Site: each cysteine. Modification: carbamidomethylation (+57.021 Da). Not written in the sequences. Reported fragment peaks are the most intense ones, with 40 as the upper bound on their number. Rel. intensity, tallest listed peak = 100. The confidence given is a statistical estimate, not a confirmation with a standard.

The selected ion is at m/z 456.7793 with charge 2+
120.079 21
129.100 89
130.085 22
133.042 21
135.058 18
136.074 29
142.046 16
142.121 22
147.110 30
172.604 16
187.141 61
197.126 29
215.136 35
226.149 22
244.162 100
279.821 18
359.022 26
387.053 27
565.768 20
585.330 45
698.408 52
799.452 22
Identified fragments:
- 147.110: y1 +K
- 244.162: y2 +P
- 585.330: y6
- 698.408: y7 +L
- 799.452: y8 +T
- 215.136: b2 +LT
- 129.100: y1-H2O
- 130.085: y1-NH3
- 226.149: y2-H2O
- 197.126: b2-H2O
- 187.141: a2
Top hit: LTLGNVAPK
P(correct): 99%
Modified residues: none
Formula: C41H73N11O12
Calculated monoisotopic mass: 911.5440 Da
Precursor mass error: +0.0 ppm
Backbone bonds with an ion: 5 of 8
Residues the ladder does not order: G4-A7

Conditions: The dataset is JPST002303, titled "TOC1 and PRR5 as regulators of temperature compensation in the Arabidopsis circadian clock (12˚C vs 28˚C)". The material is from Arabidopsis thaliana. Protein cleavage by trypsin. Instrument: Orbitrap Exploris 480; fragmentation: HCD.